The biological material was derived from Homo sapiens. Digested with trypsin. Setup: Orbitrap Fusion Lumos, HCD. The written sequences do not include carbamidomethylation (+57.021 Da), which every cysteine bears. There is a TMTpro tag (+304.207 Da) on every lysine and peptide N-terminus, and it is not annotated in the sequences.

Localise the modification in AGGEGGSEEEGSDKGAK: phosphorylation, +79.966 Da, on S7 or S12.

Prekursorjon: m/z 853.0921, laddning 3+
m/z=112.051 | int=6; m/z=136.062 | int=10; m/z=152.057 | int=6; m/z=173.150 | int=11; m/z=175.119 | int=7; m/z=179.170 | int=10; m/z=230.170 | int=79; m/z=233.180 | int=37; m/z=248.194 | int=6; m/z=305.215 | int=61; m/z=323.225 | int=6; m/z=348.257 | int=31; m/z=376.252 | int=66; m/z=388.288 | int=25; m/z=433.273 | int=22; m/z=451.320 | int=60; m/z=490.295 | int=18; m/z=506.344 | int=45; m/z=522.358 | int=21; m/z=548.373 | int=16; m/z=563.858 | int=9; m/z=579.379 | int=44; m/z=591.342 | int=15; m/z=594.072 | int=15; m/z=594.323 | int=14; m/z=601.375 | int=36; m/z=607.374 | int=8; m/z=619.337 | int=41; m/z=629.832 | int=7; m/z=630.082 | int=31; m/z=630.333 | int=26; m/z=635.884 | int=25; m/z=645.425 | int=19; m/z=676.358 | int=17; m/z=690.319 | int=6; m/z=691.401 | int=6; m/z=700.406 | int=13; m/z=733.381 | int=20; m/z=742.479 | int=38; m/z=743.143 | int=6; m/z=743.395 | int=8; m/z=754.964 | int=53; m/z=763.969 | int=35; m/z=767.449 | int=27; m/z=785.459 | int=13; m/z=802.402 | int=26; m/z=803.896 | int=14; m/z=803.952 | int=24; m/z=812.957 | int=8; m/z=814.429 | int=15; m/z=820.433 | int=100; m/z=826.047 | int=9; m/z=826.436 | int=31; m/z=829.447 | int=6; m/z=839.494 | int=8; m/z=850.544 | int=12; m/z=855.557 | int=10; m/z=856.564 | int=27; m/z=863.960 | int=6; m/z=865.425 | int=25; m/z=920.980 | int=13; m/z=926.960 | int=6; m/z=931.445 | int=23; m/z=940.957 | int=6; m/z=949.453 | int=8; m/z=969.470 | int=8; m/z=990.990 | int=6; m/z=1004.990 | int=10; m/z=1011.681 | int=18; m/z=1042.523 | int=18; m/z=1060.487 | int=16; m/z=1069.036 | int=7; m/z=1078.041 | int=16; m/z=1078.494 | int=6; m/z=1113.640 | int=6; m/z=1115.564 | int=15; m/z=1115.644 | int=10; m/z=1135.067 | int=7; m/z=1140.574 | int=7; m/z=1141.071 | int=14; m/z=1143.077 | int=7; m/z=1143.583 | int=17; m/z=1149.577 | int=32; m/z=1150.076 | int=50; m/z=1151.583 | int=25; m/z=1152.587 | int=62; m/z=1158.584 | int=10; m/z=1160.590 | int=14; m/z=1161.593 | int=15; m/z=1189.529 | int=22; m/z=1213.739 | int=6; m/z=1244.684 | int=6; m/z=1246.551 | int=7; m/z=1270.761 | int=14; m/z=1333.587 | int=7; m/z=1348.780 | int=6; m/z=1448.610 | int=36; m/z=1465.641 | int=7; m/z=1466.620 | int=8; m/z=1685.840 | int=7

The site that agrees with y7²⁺ at 635.884, y8²⁺ at 700.406 and y7 at 1270.761 is S7 and not S12. AGGEGGS[Phospho]EEEGSDKGAK, with S7 as the site.

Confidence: almost certain, 99%
Fragment ions: 820.433 = prec-H3PO4³⁺; 376.252 = b1; 305.215 = intact tag; 451.320 = y1; 506.344 = y4²⁺; 579.379 = y3; 619.337 = b4; 1448.610 = b13-H3PO4; 348.257 = a1; 802.402 = b7-H3PO4; 635.884 = y7²⁺; 931.445 = b8-H3PO4; 1189.529 = b10-H3PO4; 433.273 = b2; 522.358 = y2; 733.381 = b6; 490.295 = b3; 1011.681 = y4; 1042.523 = y16-H3PO4²⁺; 676.358 = b5; 1060.487 = b9-H3PO4; 591.342 = a4; 1270.761 = y7; 920.980 = y13-H3PO4²⁺; 700.406 = y8²⁺; 1004.990 = b16-H3PO4²⁺; 563.858 = y5²⁺; 607.374 = y6²⁺; 969.470 = b15-H3PO4²⁺; 1246.551 = b11-H3PO4; 1333.587 = b12-H3PO4; 691.401 = y8-H2O²⁺; 829.447 = y10²⁺; 940.957 = b14-H3PO4²⁺; 863.960 = y11-H3PO4²⁺; 1213.739 = y6